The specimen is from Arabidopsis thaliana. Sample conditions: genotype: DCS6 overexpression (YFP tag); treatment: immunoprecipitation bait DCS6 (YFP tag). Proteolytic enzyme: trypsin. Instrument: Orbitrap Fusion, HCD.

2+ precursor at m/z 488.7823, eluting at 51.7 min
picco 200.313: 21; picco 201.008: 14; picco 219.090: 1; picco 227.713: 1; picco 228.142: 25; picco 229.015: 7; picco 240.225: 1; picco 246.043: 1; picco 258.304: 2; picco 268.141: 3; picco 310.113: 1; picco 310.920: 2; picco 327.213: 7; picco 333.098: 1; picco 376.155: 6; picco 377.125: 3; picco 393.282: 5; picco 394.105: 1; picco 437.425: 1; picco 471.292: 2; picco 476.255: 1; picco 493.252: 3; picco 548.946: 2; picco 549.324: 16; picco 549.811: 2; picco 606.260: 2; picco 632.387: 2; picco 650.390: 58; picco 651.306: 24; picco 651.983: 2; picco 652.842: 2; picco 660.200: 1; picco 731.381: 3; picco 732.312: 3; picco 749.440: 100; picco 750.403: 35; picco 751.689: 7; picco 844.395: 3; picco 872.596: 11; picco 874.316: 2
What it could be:
1. NIVTGVFAR	high, 98%
Mods: none | Theoretical neutral mass: 975.5502 Da | Matched intensity: 55% | Bonds covered: 4 of 8 | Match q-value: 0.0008 | Precursor neutral mass: 975.550 Da
Peaks accounted for:
picco 200.313: 21 ?; picco 201.008: 14 ?; picco 219.090: 1 ?; picco 227.713: 1 ?; picco 228.142: 25 b2; picco 229.015: 7 ?; picco 240.225: 1 ?; picco 246.043: 1 ?; picco 258.304: 2 ?; picco 268.141: 3 ?; picco 310.113: 1 ?; picco 310.920: 2 ?; picco 327.213: 7 b3; picco 333.098: 1 ?; picco 376.155: 6 ?; picco 377.125: 3 ?; picco 393.282: 5 ?; picco 394.105: 1 ?; picco 437.425: 1 ?; picco 471.292: 2 ?; picco 476.255: 1 ?; picco 493.252: 3 ?; picco 548.946: 2 ?; picco 549.324: 16 y5; picco 549.811: 2 ?; picco 606.260: 2 ?; picco 632.387: 2 y6-H2O; picco 650.390: 58 y6; picco 651.306: 24 ?; picco 651.983: 2 ?; picco 652.842: 2 ?; picco 660.200: 1 ?; picco 731.381: 3 b7; picco 732.312: 3 ?; picco 749.440: 100 y7; picco 750.403: 35 ?; picco 751.689: 7 ?; picco 844.395: 3 ?; picco 872.596: 11 ?; picco 874.316: 2 ?